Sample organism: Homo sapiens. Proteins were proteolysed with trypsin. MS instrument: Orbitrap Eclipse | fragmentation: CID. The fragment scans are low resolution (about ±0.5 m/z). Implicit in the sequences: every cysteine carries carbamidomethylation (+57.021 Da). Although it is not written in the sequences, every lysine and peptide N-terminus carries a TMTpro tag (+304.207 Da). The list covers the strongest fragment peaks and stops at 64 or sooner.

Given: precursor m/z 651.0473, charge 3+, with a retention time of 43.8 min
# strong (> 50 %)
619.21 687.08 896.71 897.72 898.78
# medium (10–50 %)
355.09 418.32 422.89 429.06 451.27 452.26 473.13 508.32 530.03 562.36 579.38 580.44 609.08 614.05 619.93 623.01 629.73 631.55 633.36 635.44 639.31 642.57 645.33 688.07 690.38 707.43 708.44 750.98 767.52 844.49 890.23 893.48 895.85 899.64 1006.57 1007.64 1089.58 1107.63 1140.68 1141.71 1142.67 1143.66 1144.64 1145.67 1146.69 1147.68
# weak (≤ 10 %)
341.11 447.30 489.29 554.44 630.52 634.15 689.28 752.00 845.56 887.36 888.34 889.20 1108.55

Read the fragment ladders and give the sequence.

Precursor: m/z 651.0473; charge: 3+; neutral mass: 1950.120 Da.

For the y series, read from the C-terminus and start from water plus a proton (19.018):
y1 451.27: +432.25 = K(+304.21)
y2 579.38: +128.11 = Q
y3 707.43: +128.05 = Q
y4 844.49: +137.06 = H
Spacing between the final y ion and MH+: 1106.64 = residues not identified by this step

b-ion ladder, read starting at the N-terminus, from a single proton (1.007):
b1 418.32: +417.31 = L/I with the terminal +304.21
b2 489.29: +70.97 = A
b4 633.36: +144.07 = a gap that may be G + S (this step gives no order)
b6 893.48: +260.12 = a gap that may be E + M, or F + L/I, or L/I + M(+15.99), or P + Y (this step gives no order)
b7 1006.57: +113.09 = L/I
b8 1107.63: +101.06 = T

These steps get as far as LA<gap 144.07><gap 260.12>LTHQQK, leaving the gaps open. Any L could be I.

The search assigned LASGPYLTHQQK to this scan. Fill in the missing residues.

- SG: calculated 144.053, observed 144.07
- PY: calculated 260.116, observed 260.12
The peptide's calculated mass is 1950.118 Da.

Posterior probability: 0.99
Ions assigned: 418.32 b1; 422.89 y4²⁺; 447.30 b6²⁺; 451.27 y1; 452.26 y1+i; 489.29 b2; 530.03 y6²⁺; 554.44 b8²⁺; 562.36 y2-NH3; 579.38 y2; 580.44 y2+i; 623.01 b9²⁺; 633.36 b4; 645.33 precursor-H2O³⁺; 687.08 b10²⁺; 690.38 y3-NH3; 707.43 y3; 708.44 y3+i; 750.98 b11²⁺; 767.52 y11²⁺; 844.49 y4; 845.56 y4+i; 893.48 b6; 1006.57 b7; 1007.64 b7+i; 1089.58 b8-H2O; 1107.63 b8; 1108.55 b8+i